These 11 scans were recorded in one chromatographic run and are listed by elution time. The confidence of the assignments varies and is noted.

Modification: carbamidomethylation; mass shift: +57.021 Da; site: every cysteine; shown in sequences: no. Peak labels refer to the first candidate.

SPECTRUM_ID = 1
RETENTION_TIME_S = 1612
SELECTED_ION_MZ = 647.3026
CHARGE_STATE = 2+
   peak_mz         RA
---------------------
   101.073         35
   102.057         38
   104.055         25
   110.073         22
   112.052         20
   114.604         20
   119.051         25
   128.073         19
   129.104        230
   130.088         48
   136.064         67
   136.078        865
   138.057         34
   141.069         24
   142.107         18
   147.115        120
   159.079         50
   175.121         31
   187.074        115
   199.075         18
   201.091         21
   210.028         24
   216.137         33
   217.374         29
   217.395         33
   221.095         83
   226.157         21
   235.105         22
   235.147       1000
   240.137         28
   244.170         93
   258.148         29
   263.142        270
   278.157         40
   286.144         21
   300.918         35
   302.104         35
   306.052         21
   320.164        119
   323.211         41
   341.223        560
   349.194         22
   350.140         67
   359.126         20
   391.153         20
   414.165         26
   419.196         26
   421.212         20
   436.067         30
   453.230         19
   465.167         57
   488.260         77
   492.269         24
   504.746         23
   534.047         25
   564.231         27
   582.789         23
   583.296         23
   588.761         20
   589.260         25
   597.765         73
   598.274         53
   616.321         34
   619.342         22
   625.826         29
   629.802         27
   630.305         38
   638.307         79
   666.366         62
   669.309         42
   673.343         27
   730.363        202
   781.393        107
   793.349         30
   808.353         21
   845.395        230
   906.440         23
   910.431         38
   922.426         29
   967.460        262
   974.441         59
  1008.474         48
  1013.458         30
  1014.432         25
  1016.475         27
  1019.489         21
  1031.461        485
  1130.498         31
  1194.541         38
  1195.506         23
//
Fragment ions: [(147.115, "y(1) +K"), (244.170, "y(2) +P"), (341.223, "y(3) +P"), (488.260, "y(4) +M[Oxidation]"), (616.321, "y(5) +Q"), (673.343, "y(6) +G"), (730.363, "y(7) +G"), (845.395, "y(8) +D"), (974.441, "y(9) +E"), (1031.461, "y(10) +G"), (597.765, "y(11)²⁺ +Y"), (263.142, "b(2) +VY"), (320.164, "b(3) +G"), (564.231, "b(5) +ED"), (129.104, "y(1)-H2O"), (130.088, "y(1)-NH3"), (226.157, "y(2)-H2O"), (323.211, "y(3)-H2O"), (666.366, "y(7)-CH4SO"), (781.393, "y(8)-CH4SO"), (967.460, "y(10)-CH4SO"), (1013.458, "y(10)-H2O"), (1014.432, "y(10)-NH3"), (588.761, "y(11)-H2O²⁺"), (589.260, "y(11)-NH3²⁺"), (235.147, "a(2)"), (159.079, "int(GE-CO)"), (187.074, "int(GE)"), (221.095, "int(YG)"), (302.104, "int(GED)"), (350.140, "int(YGE)"), (359.126, "int(GEDG)"), (465.167, "int(YGED)"), (101.073, "immonium Q"), (102.057, "immonium E"), (104.055, "immonium M"), (136.078, "immonium Y")]
Suggested sequence: VYGEDGGQM[Oxidation]PPK
Conf.: 0.99
Share of listed intensity explained: 79%; Backbone bonds with an ion: 11 of 11

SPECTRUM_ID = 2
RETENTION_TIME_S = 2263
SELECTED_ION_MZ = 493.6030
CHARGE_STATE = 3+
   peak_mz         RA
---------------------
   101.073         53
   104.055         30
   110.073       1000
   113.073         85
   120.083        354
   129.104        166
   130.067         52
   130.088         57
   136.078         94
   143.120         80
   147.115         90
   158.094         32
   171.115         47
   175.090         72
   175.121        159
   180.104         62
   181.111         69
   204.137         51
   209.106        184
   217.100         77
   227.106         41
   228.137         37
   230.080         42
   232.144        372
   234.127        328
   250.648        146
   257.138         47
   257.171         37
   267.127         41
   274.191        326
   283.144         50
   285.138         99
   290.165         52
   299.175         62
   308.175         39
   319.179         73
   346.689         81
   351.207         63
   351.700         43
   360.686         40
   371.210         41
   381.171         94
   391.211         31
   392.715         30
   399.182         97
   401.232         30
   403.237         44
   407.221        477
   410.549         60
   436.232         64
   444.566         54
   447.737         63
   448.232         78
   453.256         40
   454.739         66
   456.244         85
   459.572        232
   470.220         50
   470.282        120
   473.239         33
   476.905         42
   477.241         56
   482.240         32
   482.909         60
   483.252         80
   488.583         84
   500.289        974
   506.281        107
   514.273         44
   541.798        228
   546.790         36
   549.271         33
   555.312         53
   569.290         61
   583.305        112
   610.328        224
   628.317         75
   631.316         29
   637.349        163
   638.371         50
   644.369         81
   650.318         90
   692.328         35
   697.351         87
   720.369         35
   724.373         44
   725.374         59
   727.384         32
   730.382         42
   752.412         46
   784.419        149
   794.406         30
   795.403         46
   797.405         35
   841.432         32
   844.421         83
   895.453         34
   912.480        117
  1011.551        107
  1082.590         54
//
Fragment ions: [(147.115, "y(1) +K"), (204.137, "y(2) +G"), (351.207, "y(3) +F"), (514.273, "y(4) +Y"), (628.317, "y(5) +N"), (727.384, "y(6) +V"), (841.432, "y(7) +N"), (371.210, "b(3) +KNQ"), (470.282, "b(4) +V"), (638.371, "b(6) +PA"), (752.412, "b(7) +N"), (129.104, "y(1)-H2O"), (130.088, "y(1)-NH3"), (113.073, "b(2)-H2O²⁺"), (453.256, "b(4)-NH3"), (101.073, "immonium Q"), (120.083, "immonium F"), (136.078, "immonium Y")]
Suggested sequence: KNQVPANVNYFGK
Conf.: 0.90
Share of listed intensity explained: 14%; Backbone bonds with an ion: 9 of 12
Another precursor seems to contribute: NFHAVQFHPEVR/3 at m/z 494.26, with y(1) 175.121, y(2) 274.191, b(3) 399.182, y(3) 403.237, b(4) 470.220, y(4) 500.289, b(5) 569.290, y(5) 637.349, b(6) 697.351, y(6) 784.419, b(7) 844.421, y(7) 912.480, y(8) 1011.551, y(9) 1082.590

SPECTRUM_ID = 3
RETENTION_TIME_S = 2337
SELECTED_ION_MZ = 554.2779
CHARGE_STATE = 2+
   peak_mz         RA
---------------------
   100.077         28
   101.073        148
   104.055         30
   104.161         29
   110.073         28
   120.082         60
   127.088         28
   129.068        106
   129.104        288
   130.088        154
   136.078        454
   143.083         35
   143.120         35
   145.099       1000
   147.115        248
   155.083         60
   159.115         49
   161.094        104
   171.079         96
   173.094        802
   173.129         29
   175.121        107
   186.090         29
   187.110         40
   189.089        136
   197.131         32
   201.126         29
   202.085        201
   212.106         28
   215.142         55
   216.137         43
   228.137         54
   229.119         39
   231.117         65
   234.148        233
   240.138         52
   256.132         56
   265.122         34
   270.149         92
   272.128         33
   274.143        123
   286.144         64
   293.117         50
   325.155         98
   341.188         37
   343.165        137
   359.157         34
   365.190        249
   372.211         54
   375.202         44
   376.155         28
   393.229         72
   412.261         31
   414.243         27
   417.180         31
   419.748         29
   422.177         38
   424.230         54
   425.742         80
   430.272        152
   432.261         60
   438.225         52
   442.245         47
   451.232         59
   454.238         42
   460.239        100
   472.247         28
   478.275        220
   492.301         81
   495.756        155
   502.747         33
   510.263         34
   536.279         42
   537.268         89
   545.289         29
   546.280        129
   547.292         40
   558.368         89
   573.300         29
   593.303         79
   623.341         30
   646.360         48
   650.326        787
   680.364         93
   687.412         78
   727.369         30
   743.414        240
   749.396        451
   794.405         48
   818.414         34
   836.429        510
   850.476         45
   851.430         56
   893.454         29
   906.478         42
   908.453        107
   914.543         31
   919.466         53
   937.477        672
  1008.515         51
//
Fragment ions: [(175.121, "y(1) +R"), (393.229, "y(3) +AF"), (492.301, "y(4) +V"), (623.341, "y(5) +M"), (680.364, "y(6) +G"), (794.405, "y(7) +N"), (851.430, "y(8) +G"), (908.453, "y(9) +G"), (129.068, "b(2) +AG"), (101.073, "a(2)"), (104.055, "immonium M"), (120.082, "immonium F")]
Suggested sequence: AGAGGNGMVAFR
Conf.: 0.90
Share of listed intensity explained: 8%; Backbone bonds with an ion: 9 of 11; Protein's organism: Carnobacterium divergens

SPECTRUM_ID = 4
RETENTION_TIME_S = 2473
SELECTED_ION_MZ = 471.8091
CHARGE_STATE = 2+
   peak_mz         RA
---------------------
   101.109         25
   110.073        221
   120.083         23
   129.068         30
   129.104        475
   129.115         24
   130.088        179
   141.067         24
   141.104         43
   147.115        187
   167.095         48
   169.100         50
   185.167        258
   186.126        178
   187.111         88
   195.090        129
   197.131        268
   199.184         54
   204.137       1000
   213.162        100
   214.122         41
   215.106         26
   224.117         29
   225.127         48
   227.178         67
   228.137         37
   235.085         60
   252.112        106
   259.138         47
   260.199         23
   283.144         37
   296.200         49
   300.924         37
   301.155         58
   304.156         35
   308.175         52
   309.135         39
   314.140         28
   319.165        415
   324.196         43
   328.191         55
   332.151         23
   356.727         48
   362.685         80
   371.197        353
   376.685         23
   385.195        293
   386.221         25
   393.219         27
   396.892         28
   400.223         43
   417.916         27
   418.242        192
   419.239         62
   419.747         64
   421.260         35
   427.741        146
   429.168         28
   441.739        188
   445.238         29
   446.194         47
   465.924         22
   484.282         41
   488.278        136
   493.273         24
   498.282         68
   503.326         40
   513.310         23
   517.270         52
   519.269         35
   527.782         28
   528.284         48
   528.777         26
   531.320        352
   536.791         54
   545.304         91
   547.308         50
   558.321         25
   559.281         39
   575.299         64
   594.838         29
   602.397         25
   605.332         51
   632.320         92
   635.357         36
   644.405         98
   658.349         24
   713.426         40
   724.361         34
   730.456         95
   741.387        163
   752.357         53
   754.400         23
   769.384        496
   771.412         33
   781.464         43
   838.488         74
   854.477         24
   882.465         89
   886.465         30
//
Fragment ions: [(147.115, "y(1) +K"), (260.199, "y(2) +L"), (503.326, "y(5) +ATA"), (602.397, "y(6) +V"), (730.456, "y(7) +Q"), (213.162, "b(2) +LV"), (129.104, "y(1)-H2O"), (130.088, "y(1)-NH3"), (713.426, "y(7)-NH3"), (356.727, "y(7)-H2O²⁺"), (324.196, "b(3)-NH3"), (185.167, "a(2)"), (101.109, "immonium K")]
Suggested sequence: LVQVATALK
Conf.: 0.90
Share of listed intensity explained: 17%; Backbone bonds with an ion: 5 of 8

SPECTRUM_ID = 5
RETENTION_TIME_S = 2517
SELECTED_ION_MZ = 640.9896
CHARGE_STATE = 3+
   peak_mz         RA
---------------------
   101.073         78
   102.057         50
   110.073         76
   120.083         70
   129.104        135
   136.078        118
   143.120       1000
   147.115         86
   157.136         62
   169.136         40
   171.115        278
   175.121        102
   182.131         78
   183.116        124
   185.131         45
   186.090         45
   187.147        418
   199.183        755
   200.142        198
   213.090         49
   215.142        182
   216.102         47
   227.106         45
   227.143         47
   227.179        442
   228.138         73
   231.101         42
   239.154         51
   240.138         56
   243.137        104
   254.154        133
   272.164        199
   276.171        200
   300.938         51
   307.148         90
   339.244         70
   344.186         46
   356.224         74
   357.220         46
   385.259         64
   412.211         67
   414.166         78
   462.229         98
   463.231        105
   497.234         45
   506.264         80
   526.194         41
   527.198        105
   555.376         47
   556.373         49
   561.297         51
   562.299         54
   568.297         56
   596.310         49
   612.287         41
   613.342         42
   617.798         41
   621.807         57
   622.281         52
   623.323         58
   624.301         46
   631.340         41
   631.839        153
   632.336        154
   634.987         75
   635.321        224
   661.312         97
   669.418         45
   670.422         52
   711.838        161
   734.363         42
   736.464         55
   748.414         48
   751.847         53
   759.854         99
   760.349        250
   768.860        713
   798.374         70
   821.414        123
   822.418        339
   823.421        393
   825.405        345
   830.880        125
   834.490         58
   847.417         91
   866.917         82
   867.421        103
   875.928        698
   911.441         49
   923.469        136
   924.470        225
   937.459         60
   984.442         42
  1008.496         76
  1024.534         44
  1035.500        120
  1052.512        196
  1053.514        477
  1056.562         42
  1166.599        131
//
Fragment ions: [(147.115, "y(1) +K"), (307.148, "y(2) +C"), (635.321, "y(5) +SQI"), (748.414, "y(6) +I"), (734.363, "y(11)²⁺"), (847.417, "y(13)²⁺ +PE"), (228.138, "b(2) +QV"), (129.104, "y(1)-H2O"), (101.073, "a(1)"), (200.142, "a(2)"), (634.987, "precursor-H2O³⁺"), (102.057, "immonium E"), (110.073, "immonium H"), (136.078, "immonium Y")]
Suggested sequence: QVPEHYYQQISQICK
Conf.: 0.85
Could also be: something else [0.15]
Share of listed intensity explained: 10%; Backbone bonds with an ion: 6 of 14; Protein's organism: Carnobacterium divergens

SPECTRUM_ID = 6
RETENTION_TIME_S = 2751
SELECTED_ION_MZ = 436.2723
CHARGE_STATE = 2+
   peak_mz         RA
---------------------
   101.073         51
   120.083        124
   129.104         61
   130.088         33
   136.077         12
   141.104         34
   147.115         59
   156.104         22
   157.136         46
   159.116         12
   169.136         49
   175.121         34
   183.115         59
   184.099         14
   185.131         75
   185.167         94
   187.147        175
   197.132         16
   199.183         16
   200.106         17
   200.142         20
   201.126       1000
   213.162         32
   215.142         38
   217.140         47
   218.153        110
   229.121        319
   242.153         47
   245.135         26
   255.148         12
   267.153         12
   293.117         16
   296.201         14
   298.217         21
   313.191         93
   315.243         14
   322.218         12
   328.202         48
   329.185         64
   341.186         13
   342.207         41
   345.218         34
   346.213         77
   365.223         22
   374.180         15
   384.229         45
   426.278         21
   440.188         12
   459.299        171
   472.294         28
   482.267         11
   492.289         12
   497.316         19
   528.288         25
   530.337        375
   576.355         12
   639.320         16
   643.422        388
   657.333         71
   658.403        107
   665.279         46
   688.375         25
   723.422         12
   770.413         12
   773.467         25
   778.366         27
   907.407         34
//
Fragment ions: [(147.115, "y(1) +K"), (218.153, "y(2) +A"), (346.213, "y(3) +Q"), (459.299, "y(4) +L"), (530.337, "y(5) +A"), (643.422, "y(6) +L"), (322.218, "y(6)²⁺"), (229.121, "b(2) +DL"), (342.207, "b(3) +L"), (129.104, "y(1)-H2O"), (130.088, "y(1)-NH3"), (200.142, "y(2)-H2O"), (328.202, "y(3)-H2O"), (329.185, "y(3)-NH3"), (201.126, "a(2)"), (157.136, "int(LA-CO)"), (185.131, "int(LA)"), (200.106, "int(QA)"), (242.153, "int(LQ)"), (298.217, "int(LLA)"), (313.191, "int(ALQ)"), (384.229, "int(ALQA)"), (426.278, "int(LALQ)"), (101.073, "immonium Q")]
Suggested sequence: DLLALQAK
Conf.: 0.99
Share of listed intensity explained: 69%; Backbone bonds with an ion: 6 of 7; Protein's organism: Carnobacterium divergens

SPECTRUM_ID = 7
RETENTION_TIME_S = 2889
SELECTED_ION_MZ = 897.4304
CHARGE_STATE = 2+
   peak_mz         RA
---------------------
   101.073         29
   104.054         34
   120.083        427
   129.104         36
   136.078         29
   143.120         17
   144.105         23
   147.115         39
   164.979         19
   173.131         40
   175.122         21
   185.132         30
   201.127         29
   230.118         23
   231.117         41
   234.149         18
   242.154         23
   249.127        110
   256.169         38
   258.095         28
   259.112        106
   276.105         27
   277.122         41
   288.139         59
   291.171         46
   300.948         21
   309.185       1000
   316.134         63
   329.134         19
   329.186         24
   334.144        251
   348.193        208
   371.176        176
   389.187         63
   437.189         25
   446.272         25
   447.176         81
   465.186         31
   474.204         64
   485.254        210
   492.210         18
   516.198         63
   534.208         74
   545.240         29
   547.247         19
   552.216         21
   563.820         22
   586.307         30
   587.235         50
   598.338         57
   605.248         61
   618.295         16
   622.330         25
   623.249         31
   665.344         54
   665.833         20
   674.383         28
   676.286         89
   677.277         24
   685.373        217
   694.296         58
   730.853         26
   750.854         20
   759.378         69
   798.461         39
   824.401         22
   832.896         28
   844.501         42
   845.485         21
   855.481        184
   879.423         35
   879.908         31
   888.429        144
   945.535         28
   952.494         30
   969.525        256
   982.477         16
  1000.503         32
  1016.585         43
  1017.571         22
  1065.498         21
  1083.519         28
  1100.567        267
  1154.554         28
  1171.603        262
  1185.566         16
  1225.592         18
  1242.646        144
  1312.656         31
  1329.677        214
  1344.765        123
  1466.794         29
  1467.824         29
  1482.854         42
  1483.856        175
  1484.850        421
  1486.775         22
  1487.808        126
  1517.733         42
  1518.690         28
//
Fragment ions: [(147.115, "y(1) +K"), (234.149, "y(2) +S"), (291.171, "y(3) +G"), (348.193, "y(4) +G"), (485.254, "y(5) +H"), (598.338, "y(6) +L"), (685.373, "y(7) +S"), (798.461, "y(8) +I"), (855.481, "y(9) +G"), (969.525, "y(10) +N"), (1100.567, "y(11) +M"), (1171.603, "y(12) +A"), (586.307, "y(12)²⁺"), (1242.646, "y(13) +A"), (1329.677, "y(14) +S"), (665.344, "y(14)²⁺"), (1517.733, "y(16) +GM"), (759.378, "y(16)²⁺"), (277.122, "b(2) +EF"), (334.144, "b(3) +G"), (465.186, "b(4) +M"), (552.216, "b(5) +S"), (694.296, "b(7) +AA"), (129.104, "y(1)-H2O"), (952.494, "y(10)-NH3"), (1312.656, "y(14)-NH3"), (750.854, "y(16)-NH3²⁺"), (824.401, "y(17)-NH3²⁺"), (259.112, "b(2)-H2O"), (316.134, "b(3)-H2O"), (447.176, "b(4)-H2O"), (534.208, "b(5)-H2O"), (605.248, "b(6)-H2O"), (676.286, "b(7)-H2O"), (249.127, "a(2)"), (437.189, "a(4)"), (888.429, "precursor-H2O²⁺"), (173.131, "int(IS-CO)"), (201.127, "int(IS)"), (230.118, "int(SAA)"), (258.095, "int(GMS-H2O)"), (276.105, "int(GMS)"), (104.054, "immonium M"), (120.083, "immonium F")]
Suggested sequence: EFGMSAAMNGISLHGGSK
Conf.: 0.99
Share of listed intensity explained: 55%; Backbone bonds with an ion: 16 of 17; Protein's organism: Carnobacterium divergens

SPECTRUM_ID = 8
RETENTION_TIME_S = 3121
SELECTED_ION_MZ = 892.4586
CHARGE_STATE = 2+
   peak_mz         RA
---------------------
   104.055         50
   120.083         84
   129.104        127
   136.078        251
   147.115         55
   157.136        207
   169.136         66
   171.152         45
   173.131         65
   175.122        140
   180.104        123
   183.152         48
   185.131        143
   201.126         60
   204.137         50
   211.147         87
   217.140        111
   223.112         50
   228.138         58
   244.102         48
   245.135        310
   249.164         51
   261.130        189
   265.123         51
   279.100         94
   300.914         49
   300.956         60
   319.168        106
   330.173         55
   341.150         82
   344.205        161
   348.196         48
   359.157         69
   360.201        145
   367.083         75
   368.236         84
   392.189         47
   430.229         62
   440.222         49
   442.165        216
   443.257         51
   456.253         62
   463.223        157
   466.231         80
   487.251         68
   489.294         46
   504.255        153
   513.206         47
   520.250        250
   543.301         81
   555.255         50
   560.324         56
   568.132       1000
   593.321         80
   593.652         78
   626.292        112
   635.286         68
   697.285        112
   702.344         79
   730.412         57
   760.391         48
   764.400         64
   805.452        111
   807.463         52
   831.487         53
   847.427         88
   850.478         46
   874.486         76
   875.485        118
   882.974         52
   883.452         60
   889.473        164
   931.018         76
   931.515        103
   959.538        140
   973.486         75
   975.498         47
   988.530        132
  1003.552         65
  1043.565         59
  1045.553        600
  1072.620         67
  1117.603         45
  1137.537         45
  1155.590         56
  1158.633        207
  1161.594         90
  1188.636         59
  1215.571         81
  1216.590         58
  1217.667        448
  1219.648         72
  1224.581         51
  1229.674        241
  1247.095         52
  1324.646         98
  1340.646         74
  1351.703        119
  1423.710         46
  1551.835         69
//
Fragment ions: [(175.122, "y(1) +R"), (560.324, "y(5)"), (874.486, "y(9)"), (931.515, "y(10) +G"), (988.530, "y(11) +G"), (1045.553, "y(12) +G"), (1158.633, "y(13) +I"), (1229.674, "y(14) +A"), (279.100, "b(2) +YD"), (442.165, "b(3) +Y"), (555.255, "b(4) +I"), (626.292, "b(5) +A"), (1224.581, "b(13)"), (543.301, "y(5)-NH3"), (883.452, "precursor-H2O²⁺"), (228.138, "int(IGG)"), (348.196, "int(YIA)"), (392.189, "int(DYI)"), (463.223, "int(DYIA)"), (136.078, "immonium Y")]
Suggested sequence: YDYIAIGGGSGGIASINR
Conf.: 0.90
Share of listed intensity explained: 26%; Backbone bonds with an ion: 10 of 17

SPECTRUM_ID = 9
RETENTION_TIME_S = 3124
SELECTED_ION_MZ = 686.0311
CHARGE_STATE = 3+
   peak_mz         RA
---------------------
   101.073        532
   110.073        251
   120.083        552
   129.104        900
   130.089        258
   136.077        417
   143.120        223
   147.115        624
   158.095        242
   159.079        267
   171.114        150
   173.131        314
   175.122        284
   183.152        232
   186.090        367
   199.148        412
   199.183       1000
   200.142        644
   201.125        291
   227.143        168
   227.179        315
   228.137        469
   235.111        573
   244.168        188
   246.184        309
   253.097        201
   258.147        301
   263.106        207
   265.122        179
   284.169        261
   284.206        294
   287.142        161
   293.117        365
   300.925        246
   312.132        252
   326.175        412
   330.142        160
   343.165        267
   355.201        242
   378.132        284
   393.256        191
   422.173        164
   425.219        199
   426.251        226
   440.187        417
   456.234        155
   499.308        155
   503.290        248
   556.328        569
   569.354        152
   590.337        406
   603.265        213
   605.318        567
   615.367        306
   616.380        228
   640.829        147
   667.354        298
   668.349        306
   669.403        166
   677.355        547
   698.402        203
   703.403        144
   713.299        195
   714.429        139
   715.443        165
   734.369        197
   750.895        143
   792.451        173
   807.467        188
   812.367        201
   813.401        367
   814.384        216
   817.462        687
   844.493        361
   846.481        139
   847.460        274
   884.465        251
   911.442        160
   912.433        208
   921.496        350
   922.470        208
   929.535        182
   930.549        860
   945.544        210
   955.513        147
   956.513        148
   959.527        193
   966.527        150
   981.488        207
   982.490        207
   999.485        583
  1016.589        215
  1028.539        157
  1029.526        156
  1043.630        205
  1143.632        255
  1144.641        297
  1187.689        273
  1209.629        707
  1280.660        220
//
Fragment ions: [(147.115, "y(1) +K"), (569.354, "y(5)"), (698.402, "y(6) +E"), (884.465, "y(8) +AD"), (999.485, "y(9) +D"), (1209.629, "y(11) +PI"), (605.318, "y(11)²⁺"), (1280.660, "y(12) +A"), (640.829, "y(12)²⁺"), (227.179, "b(2) +II"), (847.460, "b(8)"), (129.104, "y(1)-H2O"), (130.089, "y(1)-NH3"), (981.488, "y(9)-H2O"), (199.183, "a(2)"), (1028.539, "precursor²⁺"), (110.073, "immonium H"), (982.490, "y(9)-H2O+i")]
Suggested sequence: IIGLM[Oxidation]TMAPIDADEATIHK
Conf.: 0.60
Could also be: IIGLMTM[Oxidation]APIDADEATIHK [0.30]
The doubt is over which residue is modified.
Protein's organism: Carnobacterium divergens
Another precursor seems to contribute: NIDVM[Oxidation]LLGPQVR/2 at m/z 685.89, with y(1) 175.122, b(2) 228.137, b(3) 343.165, y(4) 499.308, y(5) 556.328, y(8) 929.535, y(10) 1143.632

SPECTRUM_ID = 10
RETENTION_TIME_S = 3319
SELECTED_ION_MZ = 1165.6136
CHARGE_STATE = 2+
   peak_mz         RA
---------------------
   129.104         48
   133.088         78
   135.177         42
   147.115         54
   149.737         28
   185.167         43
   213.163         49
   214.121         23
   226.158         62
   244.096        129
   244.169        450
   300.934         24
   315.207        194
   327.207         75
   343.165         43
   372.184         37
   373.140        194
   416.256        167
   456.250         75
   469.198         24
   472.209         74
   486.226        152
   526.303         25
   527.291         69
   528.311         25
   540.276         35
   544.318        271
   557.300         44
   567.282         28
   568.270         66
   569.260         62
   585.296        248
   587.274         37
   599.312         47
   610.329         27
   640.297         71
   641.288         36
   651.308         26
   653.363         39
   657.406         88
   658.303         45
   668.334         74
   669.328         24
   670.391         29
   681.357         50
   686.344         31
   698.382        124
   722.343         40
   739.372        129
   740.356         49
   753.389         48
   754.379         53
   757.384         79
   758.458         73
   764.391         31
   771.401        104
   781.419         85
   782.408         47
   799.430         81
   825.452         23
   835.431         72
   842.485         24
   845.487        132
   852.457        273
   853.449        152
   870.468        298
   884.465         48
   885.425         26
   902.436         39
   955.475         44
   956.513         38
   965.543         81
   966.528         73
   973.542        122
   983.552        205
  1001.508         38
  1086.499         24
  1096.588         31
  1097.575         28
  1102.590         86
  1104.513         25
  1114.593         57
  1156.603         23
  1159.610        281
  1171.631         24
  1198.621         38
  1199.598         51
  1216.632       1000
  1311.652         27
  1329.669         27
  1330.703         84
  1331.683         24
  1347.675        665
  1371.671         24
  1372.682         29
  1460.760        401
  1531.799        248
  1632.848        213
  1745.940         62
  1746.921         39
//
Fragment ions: [(147.115, "y(1) +K"), (244.169, "y(2) +P"), (315.207, "y(3) +A"), (416.256, "y(4) +T"), (544.318, "y(5) +Q"), (657.406, "y(6) +I"), (758.458, "y(7) +T"), (845.487, "y(8) +S"), (973.542, "y(9) +Q"), (1102.590, "y(10) +E"), (1159.610, "y(11) +G"), (1216.632, "y(12) +G"), (1347.675, "y(13) +M"), (1460.760, "y(14) +L"), (1531.799, "y(15) +A"), (1632.848, "y(16) +T"), (1745.940, "y(17) +L"), (213.163, "b(2) +IV"), (327.207, "b(3) +N"), (456.250, "b(4) +E"), (585.296, "b(5) +E"), (698.382, "b(6) +L"), (799.430, "b(7) +T"), (870.468, "b(8) +A"), (983.552, "b(9) +L"), (1114.593, "b(10) +M"), (129.104, "y(1)-H2O"), (226.158, "y(2)-H2O"), (526.303, "y(5)-H2O"), (527.291, "y(5)-NH3"), (956.513, "y(9)-NH3"), (1198.621, "y(12)-H2O"), (1199.598, "y(12)-NH3"), (1329.669, "y(13)-H2O"), (567.282, "b(5)-H2O"), (568.270, "b(5)-NH3"), (681.357, "b(6)-NH3"), (781.419, "b(7)-H2O"), (782.408, "b(7)-NH3"), (852.457, "b(8)-H2O"), (853.449, "b(8)-NH3"), (965.543, "b(9)-H2O"), (966.528, "b(9)-NH3"), (1096.588, "b(10)-H2O"), (1097.575, "b(10)-NH3"), (185.167, "a(2)"), (557.300, "a(5)"), (1156.603, "precursor-H2O²⁺"), (214.121, "int(VN)"), (244.096, "int(NE)"), (343.165, "int(VNE)"), (372.184, "int(EEL)"), (373.140, "int(NEE)"), (472.209, "int(VNEE)"), (486.226, "int(NEEL)")]
Suggested sequence: IVNEELTALMGGEQSTIQTAPK
Conf.: 0.99
Share of listed intensity explained: 80%; Backbone bonds with an ion: 20 of 21; Protein's organism: Carnobacterium divergens

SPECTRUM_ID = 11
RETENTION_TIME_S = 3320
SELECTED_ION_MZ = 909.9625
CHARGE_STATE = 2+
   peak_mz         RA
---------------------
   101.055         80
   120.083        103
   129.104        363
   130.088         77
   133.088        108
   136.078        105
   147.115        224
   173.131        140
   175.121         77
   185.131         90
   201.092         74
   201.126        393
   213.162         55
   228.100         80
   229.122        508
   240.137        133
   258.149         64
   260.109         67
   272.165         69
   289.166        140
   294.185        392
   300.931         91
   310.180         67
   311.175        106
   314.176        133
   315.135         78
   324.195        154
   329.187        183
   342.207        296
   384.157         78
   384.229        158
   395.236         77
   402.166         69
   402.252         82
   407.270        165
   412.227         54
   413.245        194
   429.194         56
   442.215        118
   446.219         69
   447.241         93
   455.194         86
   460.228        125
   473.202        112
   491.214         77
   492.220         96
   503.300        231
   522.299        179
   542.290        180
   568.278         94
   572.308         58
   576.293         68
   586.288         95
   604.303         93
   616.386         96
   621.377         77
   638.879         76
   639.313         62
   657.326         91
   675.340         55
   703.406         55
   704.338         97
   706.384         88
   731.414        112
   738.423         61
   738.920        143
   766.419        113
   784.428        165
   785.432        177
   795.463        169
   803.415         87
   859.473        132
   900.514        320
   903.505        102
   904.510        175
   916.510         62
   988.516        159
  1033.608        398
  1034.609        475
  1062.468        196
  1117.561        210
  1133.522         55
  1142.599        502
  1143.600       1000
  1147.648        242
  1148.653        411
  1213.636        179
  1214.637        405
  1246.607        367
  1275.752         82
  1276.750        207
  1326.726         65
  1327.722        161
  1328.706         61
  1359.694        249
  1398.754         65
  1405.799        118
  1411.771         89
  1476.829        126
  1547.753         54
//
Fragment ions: [(175.121, "y(1) +R"), (289.166, "y(2) +N"), (402.252, "y(3) +I"), (503.300, "y(4) +T"), (616.386, "y(5) +I"), (731.414, "y(6) +D"), (859.473, "y(7) +Q"), (988.516, "y(8) +E"), (1117.561, "y(9) +E"), (1246.607, "y(10) +E"), (1359.694, "y(11) +I"), (1547.753, "y(13) +GM"), (201.126, "b(2) +SL"), (272.165, "b(3) +A"), (329.187, "b(4) +G"), (460.228, "b(5) +M"), (311.175, "b(4)-H2O"), (442.215, "b(5)-H2O"), (173.131, "a(2)")]
Suggested sequence: SLAGMIEEEQDITINR
Conf.: 0.99
Share of listed intensity explained: 20%; Backbone bonds with an ion: 14 of 15
Another precursor seems to contribute: EVIAEKNPTTLVDIFK/2 at m/z 909.02, with y(1) 147.115, b(2) 229.122, y(2) 294.185, b(3) 342.207, y(3) 407.270, b(4) 413.245, y(4) 522.299, b(5) 542.290, b(7) 784.428, y(9) 1033.608, y(10) 1147.648, y(11) 1275.752

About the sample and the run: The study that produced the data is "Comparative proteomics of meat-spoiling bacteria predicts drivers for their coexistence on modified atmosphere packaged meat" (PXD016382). Recorded for this sample: material: bacterial cells; medium: meat simulation medium; time: exponential growth phase. Protein cleavage by trypsin. MS2 spectra: HCD, acquired on Q Exactive HF-X.